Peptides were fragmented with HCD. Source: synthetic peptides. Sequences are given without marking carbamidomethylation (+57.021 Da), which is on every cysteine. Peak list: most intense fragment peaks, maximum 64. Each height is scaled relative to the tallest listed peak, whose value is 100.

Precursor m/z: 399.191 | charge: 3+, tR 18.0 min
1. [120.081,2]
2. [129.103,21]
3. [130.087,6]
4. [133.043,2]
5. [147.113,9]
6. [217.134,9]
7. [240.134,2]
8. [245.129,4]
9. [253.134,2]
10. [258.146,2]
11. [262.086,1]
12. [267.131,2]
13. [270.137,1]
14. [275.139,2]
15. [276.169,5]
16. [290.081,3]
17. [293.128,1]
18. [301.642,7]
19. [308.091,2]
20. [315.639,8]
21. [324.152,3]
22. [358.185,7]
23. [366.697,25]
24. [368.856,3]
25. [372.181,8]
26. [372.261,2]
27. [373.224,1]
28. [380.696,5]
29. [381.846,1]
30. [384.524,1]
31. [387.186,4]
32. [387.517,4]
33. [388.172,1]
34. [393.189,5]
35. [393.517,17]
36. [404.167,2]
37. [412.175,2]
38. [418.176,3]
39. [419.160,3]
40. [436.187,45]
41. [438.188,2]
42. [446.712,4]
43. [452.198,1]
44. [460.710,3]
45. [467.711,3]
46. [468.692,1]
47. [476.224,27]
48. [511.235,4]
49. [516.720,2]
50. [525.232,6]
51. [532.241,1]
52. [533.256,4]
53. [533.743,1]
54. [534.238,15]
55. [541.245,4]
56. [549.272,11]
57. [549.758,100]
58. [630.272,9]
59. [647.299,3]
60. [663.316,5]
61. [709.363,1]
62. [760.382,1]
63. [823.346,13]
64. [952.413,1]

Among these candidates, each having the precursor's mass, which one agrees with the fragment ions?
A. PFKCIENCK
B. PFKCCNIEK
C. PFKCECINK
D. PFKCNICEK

D. Match counts for b and y ions: 11 for A, 13 for B, 11 for C and 19 for D.

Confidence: 0.99
Assignments: 120.081 [F immonium]; 129.103 [y1-H2O+]; 130.087 [y1-NH3+]; 133.043 [C(cam) immonium]; 147.113 [y1+]; 217.134 [a2+]; 245.129 [b2+]; 258.146 [y2-H2O+]; 262.086 [CE-CO internal]; 267.131 [b4++]; 275.139 [y4++]; 276.169 [FK internal]; 290.081 [CE internal]; 315.639 [b5-NH3++]; 324.152 [b5++]; 372.181 [b6-NH3++]; 373.224 [b3+]; 380.696 [b6++]; 393.189 [precursor-H2O+++]; 393.517 [precursor-NH3+++]; 412.175 [y6++]; 418.176 [y3-H2O+]; 419.160 [y3-NH3+]; 436.187 [y3+]; 452.198 [b7-NH3++]; 460.710 [b7++]; 467.711 [y7-NH3++]; 476.224 [y7++]; 516.720 [b8-NH3++]; 525.232 [b8++]; 532.241 [y4-NH3+]; 533.256 [b4+]; 541.245 [y8-NH3++]; 549.272 [y4+]; 549.758 [y8++]; 630.272 [b5-NH3+]; 647.299 [b5+]; 663.316 [y5+]; 760.382 [b6+]; 823.346 [y6+]